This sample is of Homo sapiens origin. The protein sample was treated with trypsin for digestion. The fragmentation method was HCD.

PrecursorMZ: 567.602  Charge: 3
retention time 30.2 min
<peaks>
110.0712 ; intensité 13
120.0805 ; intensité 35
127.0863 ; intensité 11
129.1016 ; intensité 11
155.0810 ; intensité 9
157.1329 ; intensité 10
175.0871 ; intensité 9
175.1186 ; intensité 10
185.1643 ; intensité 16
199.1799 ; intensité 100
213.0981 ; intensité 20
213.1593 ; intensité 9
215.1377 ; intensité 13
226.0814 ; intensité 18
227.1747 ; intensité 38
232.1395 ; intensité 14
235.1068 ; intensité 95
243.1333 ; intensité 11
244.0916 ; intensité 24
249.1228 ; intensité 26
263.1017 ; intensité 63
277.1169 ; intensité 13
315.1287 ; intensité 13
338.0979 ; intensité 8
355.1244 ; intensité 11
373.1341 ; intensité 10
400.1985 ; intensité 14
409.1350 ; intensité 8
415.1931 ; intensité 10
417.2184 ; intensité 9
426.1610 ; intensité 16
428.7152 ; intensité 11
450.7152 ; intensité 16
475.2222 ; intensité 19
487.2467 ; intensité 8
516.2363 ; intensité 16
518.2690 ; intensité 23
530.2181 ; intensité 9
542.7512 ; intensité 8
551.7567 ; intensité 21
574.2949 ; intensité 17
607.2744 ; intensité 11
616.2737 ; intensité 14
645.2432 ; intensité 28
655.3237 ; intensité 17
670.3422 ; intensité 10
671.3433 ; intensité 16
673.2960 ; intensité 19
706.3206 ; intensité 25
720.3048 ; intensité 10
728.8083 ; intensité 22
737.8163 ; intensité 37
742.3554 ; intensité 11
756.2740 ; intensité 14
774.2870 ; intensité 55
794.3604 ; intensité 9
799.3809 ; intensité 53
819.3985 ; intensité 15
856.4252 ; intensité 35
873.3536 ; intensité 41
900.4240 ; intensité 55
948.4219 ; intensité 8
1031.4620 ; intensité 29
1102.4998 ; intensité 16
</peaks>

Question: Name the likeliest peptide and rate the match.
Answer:
#1 LLENEAMTGSHTQNR	0.99

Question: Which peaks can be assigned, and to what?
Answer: {"110.07": "H immonium", "175.12": "y_1", "199.18": "a_2", "215.14": "int. LE-CO", "226.08": "int. EN-H2O", "227.17": "b_2", "243.13": "int. LE", "244.09": "int. EN", "315.13": "int. NEA", "355.12": "int. ENE-H2O", "373.13": "int. ENE", "417.22": "y_3", "450.72": "y_8 2+", "516.24": "y_9 2+", "518.27": "y_4", "542.75": "y_10-H2O 2+", "551.76": "y_10 2+", "607.27": "y_11-H2O 2+", "616.27": "y_11 2+", "655.32": "y_5", "670.34": "b_6", "673.30": "y_12 2+", "728.81": "y_13-H2O 2+", "737.82": "y_13 2+", "742.36": "y_6", "794.36": "y_14 2+", "799.38": "y_7", "900.42": "y_8", "1031.46": "y_9", "1102.50": "y_10"}

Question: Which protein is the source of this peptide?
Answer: Leishmanolysin-like peptidase (LMLN, Q96KR4), residues 375 to 389.

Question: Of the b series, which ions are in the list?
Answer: b2 and b6.

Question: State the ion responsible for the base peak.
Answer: The ion a_2 gives the peak at m/z 199.1799; it corresponds to the first 2 residues (LL), charge 1+, minus CO.